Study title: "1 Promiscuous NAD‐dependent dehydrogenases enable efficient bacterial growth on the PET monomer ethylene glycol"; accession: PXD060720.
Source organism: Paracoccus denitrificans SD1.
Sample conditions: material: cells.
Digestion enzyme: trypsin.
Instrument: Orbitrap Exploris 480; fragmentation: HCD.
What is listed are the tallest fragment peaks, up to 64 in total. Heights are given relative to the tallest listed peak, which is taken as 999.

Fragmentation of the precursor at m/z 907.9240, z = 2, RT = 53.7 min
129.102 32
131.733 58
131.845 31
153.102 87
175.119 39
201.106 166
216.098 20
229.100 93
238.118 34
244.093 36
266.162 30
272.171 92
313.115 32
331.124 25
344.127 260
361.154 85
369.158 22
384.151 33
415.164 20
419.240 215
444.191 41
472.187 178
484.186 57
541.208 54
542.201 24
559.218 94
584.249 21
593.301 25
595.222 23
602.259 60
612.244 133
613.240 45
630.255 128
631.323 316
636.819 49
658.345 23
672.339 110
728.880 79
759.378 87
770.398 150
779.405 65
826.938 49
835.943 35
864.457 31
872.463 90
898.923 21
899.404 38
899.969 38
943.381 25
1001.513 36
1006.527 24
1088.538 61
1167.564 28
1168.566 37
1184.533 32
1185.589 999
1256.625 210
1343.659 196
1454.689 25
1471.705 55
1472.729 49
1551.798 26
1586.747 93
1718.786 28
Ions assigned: 175.12 y1 | 201.11 a2 | 216.10 internal QS | 229.10 b2 | 244.09 internal DQ | 272.17 y2 | 313.12 internal DQS-H2O | 331.12 internal DQS | 344.13 b3 | 419.24 y3 | 444.19 a4 | 472.19 b4 | 541.21 b5-H2O | 559.22 b5 | 593.30 y10++ | 602.26 a6 | 612.24 b6-H2O | 630.26 b6 | 631.32 y5 | 672.34 y12++ | 759.38 y6 | 872.46 y7 | 898.92 p-H2O++ | 899.40 p-NH3++ | 943.38 b9 | 1001.51 y8 | 1088.54 y9 | 1168.57 y10-NH3 | 1184.53 b11 | 1185.59 y10 | 1256.63 y11 | 1343.66 y12 | 1454.69 y13-NH3 | 1471.71 y13 | 1586.75 y14
Assignment: PMDQSAPSELQPDFPR (confident)
Mods: none; Calculated mass: 1813.8305 Da; Mass error: +1.6 ppm; Matched intensity: 76%; Taxon: Paracoccus denitrificans; Measured neutral mass: 1813.833 Da